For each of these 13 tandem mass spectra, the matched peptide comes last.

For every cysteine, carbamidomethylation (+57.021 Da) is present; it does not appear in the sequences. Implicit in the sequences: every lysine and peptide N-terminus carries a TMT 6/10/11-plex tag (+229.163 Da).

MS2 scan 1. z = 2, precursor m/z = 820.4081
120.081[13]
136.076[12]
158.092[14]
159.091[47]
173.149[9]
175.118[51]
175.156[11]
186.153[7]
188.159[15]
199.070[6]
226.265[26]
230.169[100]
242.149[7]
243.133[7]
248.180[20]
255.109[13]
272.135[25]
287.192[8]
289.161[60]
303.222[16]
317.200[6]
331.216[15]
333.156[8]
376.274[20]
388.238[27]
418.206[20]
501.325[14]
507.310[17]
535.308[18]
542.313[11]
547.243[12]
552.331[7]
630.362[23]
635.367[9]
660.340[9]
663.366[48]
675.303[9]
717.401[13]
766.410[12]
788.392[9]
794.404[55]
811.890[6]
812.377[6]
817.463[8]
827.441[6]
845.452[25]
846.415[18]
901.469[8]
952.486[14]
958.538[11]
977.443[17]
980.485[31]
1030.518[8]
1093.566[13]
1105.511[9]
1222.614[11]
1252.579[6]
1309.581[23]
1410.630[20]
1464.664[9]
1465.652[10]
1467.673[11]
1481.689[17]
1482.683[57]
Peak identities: 175.118 = y1 +R, 289.161 = y2 +N, 418.206 = y3 +E, 547.243 = y4 +E, 660.340 = y5 +L, 846.415 = y6 +W, 977.443 = y7 +M, 1105.511 = y8 +Q, 1252.579 = y9 +F, 1309.581 = y10 +G, 331.216 = b1 +T, 388.238 = b2 +G, 535.308 = b3 +F, 663.366 = b4 +Q, 794.404 = b5 +M, 980.485 = b6 +W, 1093.566 = b7 +L, 1222.614 = b8 +E, 158.092 = y1-NH3, 272.135 = y2-NH3, 303.222 = a1, 507.310 = a3, 635.367 = a4, 766.410 = a5, 952.486 = a6, 811.890 = precursor-NH3++, 243.133 = int. LE, 333.156 = int. GFQ, 120.081 = Imm-F, 159.091 = Imm-W, 230.169 = cleaved tag
Assignment: TGFQMWLEENR
Posterior probability: 0.99
PTMs: only the fixed ones | Formula: C70[13C]4H111N18[15N]O21S | Theoretical neutral mass: 1638.8027 Da | Share of listed intensity explained: 62% | Order taken from the database: none

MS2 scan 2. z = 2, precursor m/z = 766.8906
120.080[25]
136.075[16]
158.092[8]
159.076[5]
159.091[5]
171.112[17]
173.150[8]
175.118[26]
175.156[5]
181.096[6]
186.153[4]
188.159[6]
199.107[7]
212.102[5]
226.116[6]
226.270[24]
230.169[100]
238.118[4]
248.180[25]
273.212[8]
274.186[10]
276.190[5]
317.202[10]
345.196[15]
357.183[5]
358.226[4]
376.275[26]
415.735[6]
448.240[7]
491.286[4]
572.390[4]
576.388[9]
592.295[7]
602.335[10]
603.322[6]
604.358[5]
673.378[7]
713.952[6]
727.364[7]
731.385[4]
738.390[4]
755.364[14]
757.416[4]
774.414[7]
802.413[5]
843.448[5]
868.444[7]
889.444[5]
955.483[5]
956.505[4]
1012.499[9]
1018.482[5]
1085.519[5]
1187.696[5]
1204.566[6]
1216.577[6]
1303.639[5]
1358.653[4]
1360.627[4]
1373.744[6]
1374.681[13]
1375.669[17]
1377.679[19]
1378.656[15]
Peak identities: 175.118 = y1 +R, 1085.519 = y10, 1216.577 = y11 +M, 317.202 = b1 +S, 448.240 = b2 +M, 592.295 = b4 +SG, 755.364 = b5 +Y, 868.444 = b6 +L, 955.483 = b7 +S, 1012.499 = b8 +G, 1358.653 = b11 +FQA, 158.092 = y1-NH3, 357.183 = y3-NH3, 727.364 = a5, 120.080 = Imm-F, 136.075 = Imm-Y, 230.169 = cleaved tag
Assignment: SMSGYLSGFQAR
Posterior probability: 0.99
PTMs: only the fixed ones | Formula: C64[13C]4H106N17[15N]O20S | Theoretical neutral mass: 1531.7656 Da | Share of listed intensity explained: 40% | Order taken from the database: S3-G4, F9-A11

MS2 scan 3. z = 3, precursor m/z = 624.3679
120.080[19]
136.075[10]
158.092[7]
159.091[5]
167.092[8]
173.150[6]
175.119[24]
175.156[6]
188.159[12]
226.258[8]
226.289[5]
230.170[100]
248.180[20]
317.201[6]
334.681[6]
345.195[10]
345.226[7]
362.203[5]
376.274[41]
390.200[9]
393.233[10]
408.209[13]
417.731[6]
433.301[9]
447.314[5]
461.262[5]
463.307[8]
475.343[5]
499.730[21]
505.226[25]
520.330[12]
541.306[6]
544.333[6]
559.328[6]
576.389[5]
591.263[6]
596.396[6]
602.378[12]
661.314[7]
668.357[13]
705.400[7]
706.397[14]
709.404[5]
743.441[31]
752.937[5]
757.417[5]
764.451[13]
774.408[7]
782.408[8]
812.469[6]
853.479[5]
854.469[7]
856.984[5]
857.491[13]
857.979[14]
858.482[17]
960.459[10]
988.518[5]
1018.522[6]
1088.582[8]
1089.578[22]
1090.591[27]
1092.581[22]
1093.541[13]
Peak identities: 376.274 = y1 +K, 463.307 = y2 +S, 520.330 = y3 +G, 764.451 = y5 +PF, 602.378 = y9++, 752.937 = y12++ +SVD, 668.357 = b4, 334.681 = b4++, 120.080 = Imm-F, 230.170 = cleaved tag
Assignment: HSVDLIGRPFGSK
Posterior probability: 0.99
PTMs: only the fixed ones | Formula: C79[13C]8H141N21[15N]2O22 | Theoretical neutral mass: 1870.0831 Da | Share of listed intensity explained: 30% | Order taken from the database: S2-D4, L5-R8, P9-F10

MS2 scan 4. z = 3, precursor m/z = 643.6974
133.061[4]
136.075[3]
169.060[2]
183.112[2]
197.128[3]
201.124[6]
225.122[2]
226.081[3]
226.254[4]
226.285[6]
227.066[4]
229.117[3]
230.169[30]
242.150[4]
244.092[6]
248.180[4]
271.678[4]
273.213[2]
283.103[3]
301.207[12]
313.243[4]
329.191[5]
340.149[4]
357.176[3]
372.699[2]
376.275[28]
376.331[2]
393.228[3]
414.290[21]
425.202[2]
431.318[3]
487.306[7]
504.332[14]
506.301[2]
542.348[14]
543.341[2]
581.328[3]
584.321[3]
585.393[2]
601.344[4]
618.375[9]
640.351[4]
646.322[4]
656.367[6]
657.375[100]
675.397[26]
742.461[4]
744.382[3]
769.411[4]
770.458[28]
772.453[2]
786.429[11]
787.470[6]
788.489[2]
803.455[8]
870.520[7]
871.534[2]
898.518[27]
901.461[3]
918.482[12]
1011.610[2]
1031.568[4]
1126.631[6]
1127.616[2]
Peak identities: 376.275 = y1 +K, 504.332 = y2 +Q, 618.375 = y3 +N, 675.397 = y4 +G, 803.455 = y5 +Q, 918.482 = y6 +D, 1031.568 = y7 +L, 301.207 = b1 +A, 414.290 = b2 +L, 542.348 = b3 +Q, 657.375 = b4 +D, 770.458 = b5 +L, 898.518 = b6 +Q, 1011.610 = b7 +L, 1126.631 = b8 +D, 487.306 = y2-NH3, 601.344 = y3-NH3, 786.429 = y5-NH3, 901.461 = y6-NH3, 640.351 = b4-NH3, 273.213 = a1, 742.461 = a5, 870.520 = a6, 201.124 = int. DL-CO, 229.117 = int. DL, 242.150 = int. LQ, 244.092 = int. QD, 357.176 = int. LQD, 230.169 = cleaved tag
Assignment: ALQDLQLDQGNQK
Posterior probability: 0.99
PTMs: only the fixed ones | Formula: C77[13C]8H143N21[15N]2O27 | Theoretical neutral mass: 1928.0733 Da | Share of listed intensity explained: 79% | Order taken from the database: none

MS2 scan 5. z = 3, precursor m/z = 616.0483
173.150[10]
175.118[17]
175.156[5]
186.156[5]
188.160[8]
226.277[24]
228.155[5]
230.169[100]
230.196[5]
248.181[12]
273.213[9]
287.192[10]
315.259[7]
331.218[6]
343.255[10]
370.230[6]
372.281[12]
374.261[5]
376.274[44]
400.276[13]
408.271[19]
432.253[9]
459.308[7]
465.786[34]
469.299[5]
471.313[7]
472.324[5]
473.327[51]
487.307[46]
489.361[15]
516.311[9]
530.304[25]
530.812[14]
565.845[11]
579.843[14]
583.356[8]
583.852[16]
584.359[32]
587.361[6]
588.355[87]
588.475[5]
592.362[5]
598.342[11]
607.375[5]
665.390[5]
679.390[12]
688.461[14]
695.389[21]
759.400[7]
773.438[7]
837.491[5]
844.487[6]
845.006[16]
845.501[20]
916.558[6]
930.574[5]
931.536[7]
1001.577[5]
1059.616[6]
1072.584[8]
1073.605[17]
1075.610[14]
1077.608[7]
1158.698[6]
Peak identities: 376.274 = y1 +K, 489.361 = y2 +L, 688.461 = y4 +AQ, 916.558 = y6 +EV, 343.255 = b1 +L, 408.271 = b3++ +KD, 930.574 = b4 +D, 465.786 = b4++, 1059.616 = b5 +E, 530.304 = b5++, 1158.698 = b6 +V, 579.843 = b6++, 679.390 = b8++ +AQ, 472.324 = y2-NH3, 315.259 = a1, 230.169 = cleaved tag
Assignment: LKDDEVAQLK
Posterior probability: 0.99
PTMs: only the fixed ones | Formula: C74[13C]12H147N16[15N]3O24 | Theoretical neutral mass: 1845.1180 Da | Share of listed intensity explained: 34% | Order taken from the database: K2-D3, A7-Q8

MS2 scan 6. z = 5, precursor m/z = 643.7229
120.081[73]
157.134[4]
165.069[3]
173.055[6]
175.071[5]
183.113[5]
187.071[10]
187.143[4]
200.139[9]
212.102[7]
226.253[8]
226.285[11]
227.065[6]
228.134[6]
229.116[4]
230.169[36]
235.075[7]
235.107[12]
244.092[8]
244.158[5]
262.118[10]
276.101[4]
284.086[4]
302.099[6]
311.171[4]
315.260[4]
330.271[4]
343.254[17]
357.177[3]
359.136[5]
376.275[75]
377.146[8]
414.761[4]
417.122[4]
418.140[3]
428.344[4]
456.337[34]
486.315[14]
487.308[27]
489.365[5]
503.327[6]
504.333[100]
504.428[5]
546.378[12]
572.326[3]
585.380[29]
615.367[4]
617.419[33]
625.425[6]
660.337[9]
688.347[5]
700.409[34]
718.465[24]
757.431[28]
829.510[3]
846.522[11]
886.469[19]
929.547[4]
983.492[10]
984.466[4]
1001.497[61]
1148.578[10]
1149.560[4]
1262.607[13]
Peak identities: 376.275 = y1 +K, 504.333 = y2 +Q, 617.419 = y3 +I, 718.465 = y4 +T, 846.522 = y5 +Q, 343.254 = b1 +L, 456.337 = b2 +L, 585.380 = b3 +E, 700.409 = b4 +D, 757.431 = b5 +G, 886.469 = b6 +E, 1001.497 = b7 +D, 1262.607 = b9 +FN, 487.308 = y2-NH3, 244.158 = y2-NH3++, 414.761 = y5-H2O++, 983.492 = b7-H2O, 315.260 = a1, 428.344 = a2, 173.055 = int. DG, 175.071 = int. SS, 187.071 = int. GE, 200.139 = int. NL-CO, 228.134 = int. NL, 229.116 = int. LD, 235.075 = int. SM[+15.9949], 244.092 = int. GDA, 262.118 = int. FN, 276.101 = int. M[+15.9949]Q, 284.086 = int. EDG-H2O, 302.099 = int. EDG, 357.177 = int. LGDA, 377.146 = int. DFN, 417.122 = int. DGED, 120.081 = Imm-F, 230.169 = cleaved tag
Assignment: LLEDGEDFNLGDALDSSNSM[+15.9949]QTIQK
Posterior probability: 0.99
PTMs: oxidation on M20 | Formula: C130[13C]8H222N32[15N]2O51S | Theoretical neutral mass: 3213.5753 Da | Share of listed intensity explained: 81% | Order taken from the database: F8-N9, L10-M20

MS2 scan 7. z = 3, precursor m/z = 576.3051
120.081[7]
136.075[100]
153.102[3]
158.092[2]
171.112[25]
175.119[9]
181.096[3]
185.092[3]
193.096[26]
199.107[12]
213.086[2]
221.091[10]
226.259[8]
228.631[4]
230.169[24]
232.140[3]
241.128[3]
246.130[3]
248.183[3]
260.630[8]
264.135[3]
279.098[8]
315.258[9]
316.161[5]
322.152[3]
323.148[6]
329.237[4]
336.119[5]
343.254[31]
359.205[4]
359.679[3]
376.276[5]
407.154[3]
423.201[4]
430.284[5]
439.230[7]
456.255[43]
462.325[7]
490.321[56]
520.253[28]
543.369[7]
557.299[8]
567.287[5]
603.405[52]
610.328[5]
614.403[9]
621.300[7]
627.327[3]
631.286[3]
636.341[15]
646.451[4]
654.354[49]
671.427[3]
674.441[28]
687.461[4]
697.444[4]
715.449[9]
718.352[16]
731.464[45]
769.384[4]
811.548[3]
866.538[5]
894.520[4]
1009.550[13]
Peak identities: 175.119 = y1 +R, 322.152 = y2 +M[+15.9949], 423.201 = y3 +T, 520.253 = y4 +P, 260.630 = y4++, 621.300 = y5 +T, 718.352 = y6 +P, 359.679 = y6++, 343.254 = b1 +L, 490.321 = b2 +F, 603.405 = b3 +L, 674.441 = b4 +A, 731.464 = b5 +G, 894.520 = b6 +Y, 1009.550 = b7 +D, 158.092 = y1-NH3, 359.205 = y3-CH4SO, 456.255 = y4-CH4SO, 228.631 = y4-CH4SO++, 557.299 = y5-CH4SO, 654.354 = y6-CH4SO, 769.384 = y7-CH4SO, 315.258 = a1, 462.325 = a2, 646.451 = a4, 171.112 = int. PT-CO, 181.096 = int. PT-H2O, 185.092 = int. DP-CO, 193.096 = int. GY-CO, 199.107 = int. PT, 213.086 = int. DP, 221.091 = int. GY, 279.098 = int. YD, 336.119 = int. GYD, 407.154 = int. AGYD, 120.081 = Imm-F, 136.075 = Imm-Y, 230.169 = cleaved tag
Assignment: LFLAGYDPTPTM[+15.9949]R
Posterior probability: 0.99
PTMs: oxidation on M12 | Formula: C76[13C]4H124N17[15N]O22S | Theoretical neutral mass: 1725.8963 Da | Share of listed intensity explained: 84% | Order taken from the database: none

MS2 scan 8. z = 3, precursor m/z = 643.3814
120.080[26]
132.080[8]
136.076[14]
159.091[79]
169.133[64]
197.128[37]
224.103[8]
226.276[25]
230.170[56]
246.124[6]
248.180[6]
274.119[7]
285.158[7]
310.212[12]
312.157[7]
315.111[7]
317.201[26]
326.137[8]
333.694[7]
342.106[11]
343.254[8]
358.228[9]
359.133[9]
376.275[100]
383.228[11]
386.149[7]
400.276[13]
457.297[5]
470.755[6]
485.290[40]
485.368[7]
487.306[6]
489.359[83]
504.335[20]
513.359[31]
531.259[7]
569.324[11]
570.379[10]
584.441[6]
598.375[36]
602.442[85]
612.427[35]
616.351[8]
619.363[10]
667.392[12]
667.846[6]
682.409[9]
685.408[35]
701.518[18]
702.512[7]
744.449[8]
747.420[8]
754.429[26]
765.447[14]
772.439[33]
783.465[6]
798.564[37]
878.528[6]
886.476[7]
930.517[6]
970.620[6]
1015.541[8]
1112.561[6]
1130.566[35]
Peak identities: 376.275 = y1 +K, 489.359 = y2 +L, 602.442 = y3 +L, 701.518 = y4 +V, 798.564 = y5 +P, 457.297 = y6++ +D, 970.620 = y7 +G, 317.201 = b1 +S, 485.290 = b3 +PA, 598.375 = b4 +L, 685.408 = b5 +S, 772.439 = b6 +S, 1015.541 = b8 +WG, 1130.566 = b9 +D, 667.392 = b5-H2O, 754.429 = b6-H2O, 1112.561 = b9-H2O, 570.379 = a4, 744.449 = a6, 169.133 = int. PV-CO, 197.128 = int. PV, 246.124 = int. SW-CO, 274.119 = int. SW, 310.212 = int. PVL, 312.157 = int. DPV, 359.133 = int. WGD, 159.091 = Imm-W, 230.170 = cleaved tag
Assignment: SPALSSWGDPVLLK
Posterior probability: 0.99
PTMs: only the fixed ones | Formula: C84[13C]8H148N18[15N]2O24 | Theoretical neutral mass: 1927.1184 Da | Share of listed intensity explained: 69% | Order taken from the database: P2-A3

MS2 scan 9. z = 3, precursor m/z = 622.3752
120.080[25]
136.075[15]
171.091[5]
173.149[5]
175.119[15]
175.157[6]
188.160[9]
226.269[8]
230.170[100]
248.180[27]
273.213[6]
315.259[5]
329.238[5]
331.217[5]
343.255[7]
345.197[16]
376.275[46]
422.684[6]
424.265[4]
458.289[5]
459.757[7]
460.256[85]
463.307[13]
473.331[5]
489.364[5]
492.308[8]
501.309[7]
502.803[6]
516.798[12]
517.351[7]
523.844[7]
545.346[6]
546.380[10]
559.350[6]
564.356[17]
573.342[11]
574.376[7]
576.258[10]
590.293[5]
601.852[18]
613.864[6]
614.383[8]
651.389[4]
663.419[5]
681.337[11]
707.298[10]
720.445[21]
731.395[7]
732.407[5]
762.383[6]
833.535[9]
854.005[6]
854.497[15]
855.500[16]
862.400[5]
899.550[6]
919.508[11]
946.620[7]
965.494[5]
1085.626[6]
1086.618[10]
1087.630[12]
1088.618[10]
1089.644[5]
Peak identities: 376.275 = y1 +K, 463.307 = y2 +S, 564.356 = y3 +T, 663.419 = y4 +V, 720.445 = y5 +G, 833.535 = y6 +L, 946.620 = y7 +I, 919.508 = b4, 460.256 = b4++, 516.798 = b5++ +I, 573.342 = b6++ +L, 601.852 = b7++ +G, 651.389 = b8++ +V, 230.170 = cleaved tag
Assignment: KCGDILGVTSK
Posterior probability: 0.99
PTMs: only the fixed ones | Formula: C73[13C]12H148N17[15N]3O23S | Theoretical neutral mass: 1864.1061 Da | Share of listed intensity explained: 46% | Order taken from the database: K1-D4

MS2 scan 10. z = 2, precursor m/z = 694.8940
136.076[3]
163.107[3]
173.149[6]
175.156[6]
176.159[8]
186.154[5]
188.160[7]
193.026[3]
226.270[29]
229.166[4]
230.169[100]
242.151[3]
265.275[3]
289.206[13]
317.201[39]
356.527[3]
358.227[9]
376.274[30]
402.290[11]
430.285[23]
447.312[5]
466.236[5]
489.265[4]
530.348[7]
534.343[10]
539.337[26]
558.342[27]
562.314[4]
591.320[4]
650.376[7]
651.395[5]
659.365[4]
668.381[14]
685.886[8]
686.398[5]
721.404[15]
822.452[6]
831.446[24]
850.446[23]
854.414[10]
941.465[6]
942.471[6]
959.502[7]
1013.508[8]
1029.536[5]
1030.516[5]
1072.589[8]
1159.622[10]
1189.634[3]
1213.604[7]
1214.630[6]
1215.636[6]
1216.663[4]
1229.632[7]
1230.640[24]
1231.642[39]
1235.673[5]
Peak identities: 376.274 = y1 +K, 539.337 = y2 +Y, 668.381 = y3 +E, 831.446 = y4 +Y, 959.502 = y5 +Q, 1072.589 = y6 +L, 317.201 = b1 +S, 430.285 = b2 +L, 558.342 = b3 +Q, 721.404 = b4 +Y, 850.446 = b5 +E, 1013.508 = b6 +Y, 942.471 = y5-NH3, 289.206 = a1, 402.290 = a2, 530.348 = a3, 822.452 = a5, 685.886 = precursor-H2O++, 242.151 = int. LQ, 136.076 = Imm-Y, 230.169 = cleaved tag
Assignment: SLQYEYK
Posterior probability: 0.99
PTMs: only the fixed ones | Formula: C59[13C]8H103N11[15N]2O18 | Theoretical neutral mass: 1387.7753 Da | Share of listed intensity explained: 59% | Order taken from the database: none

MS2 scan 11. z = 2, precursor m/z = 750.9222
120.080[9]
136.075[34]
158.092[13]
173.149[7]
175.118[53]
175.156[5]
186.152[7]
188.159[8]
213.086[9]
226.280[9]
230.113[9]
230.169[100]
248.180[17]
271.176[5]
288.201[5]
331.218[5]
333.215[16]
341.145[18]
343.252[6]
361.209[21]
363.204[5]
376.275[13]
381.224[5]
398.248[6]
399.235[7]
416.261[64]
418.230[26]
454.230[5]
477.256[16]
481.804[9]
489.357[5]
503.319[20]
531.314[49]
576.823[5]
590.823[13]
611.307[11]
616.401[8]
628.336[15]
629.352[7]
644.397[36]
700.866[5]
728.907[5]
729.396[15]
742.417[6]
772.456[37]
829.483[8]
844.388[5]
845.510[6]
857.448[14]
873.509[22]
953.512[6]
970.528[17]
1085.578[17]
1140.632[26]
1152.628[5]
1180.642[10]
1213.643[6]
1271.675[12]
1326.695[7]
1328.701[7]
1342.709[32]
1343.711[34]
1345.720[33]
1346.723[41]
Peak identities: 175.118 = y1 +R, 288.201 = y2 +L, 416.261 = y3 +Q, 628.336 = y5 +PD, 857.448 = y7 +QT, 970.528 = y8 +I, 1140.632 = y10 +GL, 361.209 = b1 +M, 418.230 = b2 +G, 531.314 = b3 +L, 644.397 = b4 +I, 772.456 = b5 +Q, 873.509 = b6 +T, 1085.578 = b8 +PD, 1213.643 = b9 +Q, 158.092 = y1-NH3, 271.176 = y2-NH3, 398.248 = y3-H2O, 399.235 = y3-NH3, 611.307 = y5-NH3, 953.512 = y8-NH3, 477.256 = y8-NH3++, 333.215 = a1, 503.319 = a3, 616.401 = a4, 845.510 = a6, 742.417 = precursor-NH3++, 213.086 = int. PD, 230.113 = int. QT, 341.145 = int. PDQ, 454.230 = int. PDQL, 230.169 = cleaved tag
Assignment: MGLIQTPDQLR
Posterior probability: 0.99
PTMs: only the fixed ones | Formula: C62[13C]4H114N17[15N]O19S | Theoretical neutral mass: 1499.8333 Da | Share of listed intensity explained: 63% | Order taken from the database: P7-D8

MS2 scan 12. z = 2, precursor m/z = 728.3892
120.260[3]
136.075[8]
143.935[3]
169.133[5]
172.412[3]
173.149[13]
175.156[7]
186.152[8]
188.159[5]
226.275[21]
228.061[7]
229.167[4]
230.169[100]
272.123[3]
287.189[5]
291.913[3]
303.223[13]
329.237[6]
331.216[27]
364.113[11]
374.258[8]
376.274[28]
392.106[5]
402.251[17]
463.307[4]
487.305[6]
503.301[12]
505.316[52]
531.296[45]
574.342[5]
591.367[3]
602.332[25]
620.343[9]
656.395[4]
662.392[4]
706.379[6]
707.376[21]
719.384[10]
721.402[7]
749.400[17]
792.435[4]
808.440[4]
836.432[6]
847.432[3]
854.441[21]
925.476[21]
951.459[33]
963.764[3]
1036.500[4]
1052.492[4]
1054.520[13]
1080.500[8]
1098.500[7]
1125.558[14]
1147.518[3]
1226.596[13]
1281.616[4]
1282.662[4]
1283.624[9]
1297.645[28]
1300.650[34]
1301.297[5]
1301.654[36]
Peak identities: 376.274 = y1 +K, 505.316 = y2 +E, 620.343 = y3 +D, 707.376 = y4 +S, 854.441 = y5 +F, 925.476 = y6 +A, 1054.520 = y7 +E, 1125.558 = y8 +A, 331.216 = b1 +T, 402.251 = b2 +A, 531.296 = b3 +E, 602.332 = b4 +A, 749.400 = b5 +F, 836.432 = b6 +S, 951.459 = b7 +D, 1080.500 = b8 +E, 487.305 = y2-H2O, 303.223 = a1, 374.258 = a2, 503.301 = a3, 574.342 = a4, 721.402 = a5, 808.440 = a6, 719.384 = precursor-H2O++, 272.123 = int. AEA, 230.169 = cleaved tag
Assignment: TAEAFSDEK
Posterior probability: 0.99
PTMs: only the fixed ones | Formula: C58[13C]8H104N12[15N]2O22 | Theoretical neutral mass: 1454.7659 Da | Share of listed intensity explained: 64% | Order taken from the database: none

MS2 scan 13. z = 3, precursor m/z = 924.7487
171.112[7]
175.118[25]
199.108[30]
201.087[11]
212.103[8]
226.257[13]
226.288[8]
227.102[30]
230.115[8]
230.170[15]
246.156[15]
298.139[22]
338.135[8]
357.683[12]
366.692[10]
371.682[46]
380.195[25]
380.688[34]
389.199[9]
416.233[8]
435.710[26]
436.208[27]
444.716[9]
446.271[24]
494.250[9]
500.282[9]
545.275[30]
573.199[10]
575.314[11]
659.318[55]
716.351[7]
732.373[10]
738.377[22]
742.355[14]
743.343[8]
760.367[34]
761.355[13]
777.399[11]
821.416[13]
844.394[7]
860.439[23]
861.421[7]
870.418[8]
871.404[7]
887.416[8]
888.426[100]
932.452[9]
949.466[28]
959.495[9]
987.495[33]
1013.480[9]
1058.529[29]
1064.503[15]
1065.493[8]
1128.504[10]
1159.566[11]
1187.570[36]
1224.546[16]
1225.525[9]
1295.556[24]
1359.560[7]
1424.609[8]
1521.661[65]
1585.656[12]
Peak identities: 175.118 = y1 +R, 246.156 = y2 +A, 446.271 = y4 +SL, 575.314 = y5 +E, 738.377 = y6 +Y, 1128.504 = y9 +DQM[+15.9949], 1359.560 = y11 +AC, 1585.656 = y13 +PE, 416.233 = b2 +EG, 545.275 = b3 +E, 659.318 = b4 +N, 760.367 = b5 +T, 888.426 = b6 +Q, 987.495 = b7 +V, 1058.529 = b8 +A, 1187.570 = b9 +E, 821.416 = y7-CH4SO, 949.466 = y8-CH4SO, 1064.503 = y9-CH4SO, 1424.609 = y12-CH4SO, 1521.661 = y13-CH4SO, 742.355 = b5-H2O, 743.343 = b5-NH3, 870.418 = b6-H2O, 871.404 = b6-NH3, 732.373 = a5, 959.495 = a7, 171.112 = int. VA, 199.108 = int. EP-CO, 201.087 = int. AE, 212.103 = int. TQ-H2O, 227.102 = int. EP, 230.115 = int. TQ, 298.139 = int. AEP, 573.199 = int. PEACD, 230.170 = cleaved tag
Assignment: EGENTQVAEPEACDQM[+15.9949]YESLAR
Posterior probability: 0.99
PTMs: oxidation on M16 | Formula: C110[13C]4H179N30[15N]O45S2 | Theoretical neutral mass: 2771.2217 Da | Share of listed intensity explained: 65% | Order taken from the database: E1-G2, P10-E11, A12-C13, D14-M16, S19-L20

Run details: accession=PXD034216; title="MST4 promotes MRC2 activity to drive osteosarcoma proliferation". Organism: Homo sapiens. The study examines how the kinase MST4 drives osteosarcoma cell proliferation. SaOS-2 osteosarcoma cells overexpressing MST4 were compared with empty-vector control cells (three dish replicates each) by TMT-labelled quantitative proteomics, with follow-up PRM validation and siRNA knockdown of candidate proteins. The sample: strain: SaOS-2; material: osteosarcoma cells; tmt mix: MST4 overexpression and empty vector control, three replicates each. Proteins were digested with trypsin. The instrument was Orbitrap Fusion, and the fragmentation method was HCD.